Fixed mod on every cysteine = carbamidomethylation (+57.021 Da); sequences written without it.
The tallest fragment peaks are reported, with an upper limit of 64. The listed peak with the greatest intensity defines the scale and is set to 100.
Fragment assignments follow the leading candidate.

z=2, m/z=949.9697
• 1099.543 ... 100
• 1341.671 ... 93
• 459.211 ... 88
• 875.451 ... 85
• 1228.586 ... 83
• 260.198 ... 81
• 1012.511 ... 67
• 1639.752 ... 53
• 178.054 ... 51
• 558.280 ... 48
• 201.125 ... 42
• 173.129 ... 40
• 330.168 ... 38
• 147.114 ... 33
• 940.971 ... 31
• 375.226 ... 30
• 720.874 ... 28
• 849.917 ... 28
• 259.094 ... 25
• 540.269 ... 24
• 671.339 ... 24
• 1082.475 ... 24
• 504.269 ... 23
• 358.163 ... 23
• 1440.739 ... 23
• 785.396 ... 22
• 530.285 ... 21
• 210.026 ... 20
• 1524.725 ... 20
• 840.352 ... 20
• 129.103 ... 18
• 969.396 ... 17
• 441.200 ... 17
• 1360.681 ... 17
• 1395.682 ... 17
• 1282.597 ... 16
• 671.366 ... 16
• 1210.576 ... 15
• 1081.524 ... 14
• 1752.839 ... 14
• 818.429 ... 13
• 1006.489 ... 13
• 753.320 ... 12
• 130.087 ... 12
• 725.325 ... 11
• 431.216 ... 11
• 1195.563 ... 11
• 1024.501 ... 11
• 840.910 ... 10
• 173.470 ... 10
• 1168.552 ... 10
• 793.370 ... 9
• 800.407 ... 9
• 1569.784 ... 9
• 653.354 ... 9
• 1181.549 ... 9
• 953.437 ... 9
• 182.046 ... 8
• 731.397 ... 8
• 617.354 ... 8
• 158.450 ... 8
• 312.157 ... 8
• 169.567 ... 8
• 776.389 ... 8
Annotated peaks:
* 147.11 = y1 +K
* 260.20 = y2 +L
* 375.23 = y3 +D
* 504.27 = y4 +E
* 617.35 = y5 +I
* 731.40 = y6 +N
* 818.43 = y7 +S
* 875.45 = y8 +G
* 1012.51 = y9 +H
* 1099.54 = y10 +S
* 1228.59 = y11 +E
* 1341.67 = y12 +L
* 671.34 = y12^2
* 1440.74 = y13 +V
* 720.87 = y13^2
* 1569.78 = y14 +E
* 785.40 = y14^2
* 849.92 = y15^2 +E
* 201.13 = b2 +SL
* 330.17 = b3 +E
* 459.21 = b4 +E
* 558.28 = b5 +V
* 671.37 = b6 +L
* 800.41 = b7 +E
* 1024.50 = b9 +SH
* 1081.52 = b10 +G
* 1168.55 = b11 +S
* 1282.60 = b12 +N
* 1395.68 = b13 +I
* 1524.73 = b14 +E
* 1639.75 = b15 +D
* 1752.84 = b16 +L
* 129.10 = y1-18
* 130.09 = y1-17
* 1210.58 = y11-18
* 776.39 = y14-18^2
* 840.91 = y15-18^2
* 312.16 = b3-18
* 441.20 = b4-18
* 540.27 = b5-18
* 653.35 = b6-18
* 1006.49 = b9-18
* 173.13 = a2
* 431.22 = a4
* 530.29 = a5
* 940.97 = p-18^2
* 259.09 = internal EE
* 358.16 = internal EEV
Putative peptide: SLEEVLESHGSNIEDLK (0.99)
Chemical formula: C80H131N21O32
Monoisotopic mass: 1897.9269 Da
Mass error: -1.1 ppm
Matched intensity: 86%
Bonds covered: 15 of 16
Protein: peptidylprolyl isomerase (surA, Q1PW67)
Protein positions: 138-154
Organism: Kuenenia stuttgartiensis
Neutral mass: 1897.925 Da

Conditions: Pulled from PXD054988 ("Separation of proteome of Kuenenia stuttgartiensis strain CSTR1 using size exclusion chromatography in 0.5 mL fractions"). Source organism: Candidatus Kuenenia stuttgartensis. Conditions of this sample: run type: fraction series; strain: CSTR1; material: cell extract; extract: size exclusion fraction F18 (0.5 mL); fraction: F18. For digestion, trypsin was used. Acquired on Orbitrap Fusion with HCD.